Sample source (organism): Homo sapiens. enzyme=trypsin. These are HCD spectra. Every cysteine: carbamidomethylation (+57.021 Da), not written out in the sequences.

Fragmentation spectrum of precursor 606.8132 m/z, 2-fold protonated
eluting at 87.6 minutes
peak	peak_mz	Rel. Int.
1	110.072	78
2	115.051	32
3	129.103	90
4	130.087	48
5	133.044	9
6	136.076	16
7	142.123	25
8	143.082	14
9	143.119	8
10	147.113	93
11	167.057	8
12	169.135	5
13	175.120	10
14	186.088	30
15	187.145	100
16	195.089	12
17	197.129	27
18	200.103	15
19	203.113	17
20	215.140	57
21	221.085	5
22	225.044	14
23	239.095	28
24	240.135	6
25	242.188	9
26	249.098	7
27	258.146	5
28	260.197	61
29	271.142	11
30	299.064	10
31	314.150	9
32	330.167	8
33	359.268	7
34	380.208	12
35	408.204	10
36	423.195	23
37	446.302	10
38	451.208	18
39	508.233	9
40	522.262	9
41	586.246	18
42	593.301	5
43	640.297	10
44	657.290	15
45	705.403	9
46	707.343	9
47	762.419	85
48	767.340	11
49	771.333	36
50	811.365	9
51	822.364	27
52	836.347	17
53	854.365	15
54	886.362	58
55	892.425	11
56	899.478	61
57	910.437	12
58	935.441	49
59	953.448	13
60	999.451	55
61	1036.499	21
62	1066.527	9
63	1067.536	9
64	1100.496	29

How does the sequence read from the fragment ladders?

Precursor record: m/z 606.8132 | charge 2+ | neutral mass 1211.612 Da.

y series, C-terminal residue first, counted from water plus a proton (19.018):
y1 147.113: +128.095 = K
y2 260.197: +113.084 = L/I
y3 359.268: +99.071 = V
y4 446.302: +87.034 = S
y6 705.403: +259.101 = a gap consistent with C(+57.02) + V, or M + Q
y7 762.419: +57.016 = G
y8 899.478: +137.059 = H
Last y ion to MH+: 313.14 = an open gap

b ladder as read from the N-terminus, with a proton (1.007) as the base:
b 115.051: +114.044 = a gap consistent with N, or G + G
b 186.088: +71.037 = A
b 314.150: +128.062 = Q
b 451.208: +137.058 = H
b 508.233: +57.025 = G
b 767.340: +259.107 = a gap consistent with C(+57.02) + V, or M + Q
b 854.365: +87.025 = S
b 953.448: +99.083 = V
b 1066.527: +113.079 = L/I
From the end of the b ladder to the whole peptide (MH+, less water): 128.08 = K

These singly charged ions give only part of the sequence: {114.044}AQHG{259.107}SVLK. Read L as L or I.

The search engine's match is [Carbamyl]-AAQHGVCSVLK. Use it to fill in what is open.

114.044 = [Carbamyl]-A (calculated 114.043)
259.107 = VC[Carbamidomethyl] (calculated 259.099)
Peptide mass: 1211.608 Da (calculated).

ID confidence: almost certain
Fragment annotation:
y1 +K	147.113
y2 +L	260.197
y3 +V	359.268
y4 +S	446.302
y6 +VC	705.403
y7 +G	762.419
y8 +H	899.478
b1 +[Carbamyl]-A	115.051
b2 +A	186.088
b3 +Q	314.150
b4 +H	451.208
b5 +G	508.233
b7 +VC	767.340
b8 +S	854.365
b9 +V	953.448
b10 +L	1066.527
y1-H2O	129.103
y1-NH3	130.087
y2-H2O	242.188
b8-H2O	836.347
imm(H)	110.072
imm(C(cam))	133.044
b10 M+1	1067.536